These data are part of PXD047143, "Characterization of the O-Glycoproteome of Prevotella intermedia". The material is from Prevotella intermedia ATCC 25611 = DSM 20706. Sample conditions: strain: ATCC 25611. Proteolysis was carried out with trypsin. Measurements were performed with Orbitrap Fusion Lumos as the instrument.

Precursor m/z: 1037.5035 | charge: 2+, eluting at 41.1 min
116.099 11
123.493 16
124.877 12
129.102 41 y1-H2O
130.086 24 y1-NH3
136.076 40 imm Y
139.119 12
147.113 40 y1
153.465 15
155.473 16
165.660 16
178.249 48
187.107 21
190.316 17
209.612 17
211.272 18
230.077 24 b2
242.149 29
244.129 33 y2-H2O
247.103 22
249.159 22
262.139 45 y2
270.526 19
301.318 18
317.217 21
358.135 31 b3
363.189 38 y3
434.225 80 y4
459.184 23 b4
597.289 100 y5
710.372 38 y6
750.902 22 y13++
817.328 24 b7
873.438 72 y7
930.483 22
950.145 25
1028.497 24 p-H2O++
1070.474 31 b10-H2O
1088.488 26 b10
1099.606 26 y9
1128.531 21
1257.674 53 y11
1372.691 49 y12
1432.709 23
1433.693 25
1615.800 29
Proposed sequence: DNQTDKDGTLIYLYATDK (secure)
Mods: none
Theoretical neutral mass: 2072.9902 Da
Precursor mass error: +1.1 ppm
Matched intensity: 64%
Backbone bonds with an ion: 15 of 17
Residues whose order the peaks leave open: D1-N2, G8-T9